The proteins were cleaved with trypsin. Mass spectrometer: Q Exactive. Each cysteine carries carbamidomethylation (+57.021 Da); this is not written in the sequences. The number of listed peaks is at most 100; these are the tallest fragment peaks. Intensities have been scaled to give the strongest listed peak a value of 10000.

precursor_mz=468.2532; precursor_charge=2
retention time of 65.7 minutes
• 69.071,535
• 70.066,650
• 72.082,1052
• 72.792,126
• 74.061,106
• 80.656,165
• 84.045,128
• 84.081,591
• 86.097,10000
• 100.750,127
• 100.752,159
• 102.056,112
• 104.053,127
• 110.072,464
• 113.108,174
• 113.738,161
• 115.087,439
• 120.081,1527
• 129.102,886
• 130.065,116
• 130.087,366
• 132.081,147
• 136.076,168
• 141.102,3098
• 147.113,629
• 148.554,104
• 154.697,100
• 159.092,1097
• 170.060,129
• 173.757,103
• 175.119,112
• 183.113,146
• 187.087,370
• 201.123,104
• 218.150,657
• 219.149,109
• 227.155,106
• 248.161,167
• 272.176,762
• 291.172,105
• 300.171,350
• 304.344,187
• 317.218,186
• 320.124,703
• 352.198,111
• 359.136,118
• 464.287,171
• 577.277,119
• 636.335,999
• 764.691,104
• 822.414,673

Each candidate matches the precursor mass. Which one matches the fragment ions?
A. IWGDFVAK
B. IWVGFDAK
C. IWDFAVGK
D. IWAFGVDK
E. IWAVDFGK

Answer: A
Matching the b and y ions to the spectrum gives 7 for A, 5 for B, 4 for C, 4 for D and 4 for E.

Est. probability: 99%
Marked peaks:
L/I immonium: 86.097
F immonium: 120.081
W immonium: 159.092
V immonium: 72.082
y6: 636.335
y1-H2O: 129.102
a2: 272.176
internal-GDF: 320.124
y7: 822.414
y2: 218.150
y1: 147.113
K-NH3 immonium: 84.081
y1-NH3: 130.087
b2: 300.171
y3: 317.218
y4: 464.287
internal-WGD: 359.136
y2-NH3: 201.123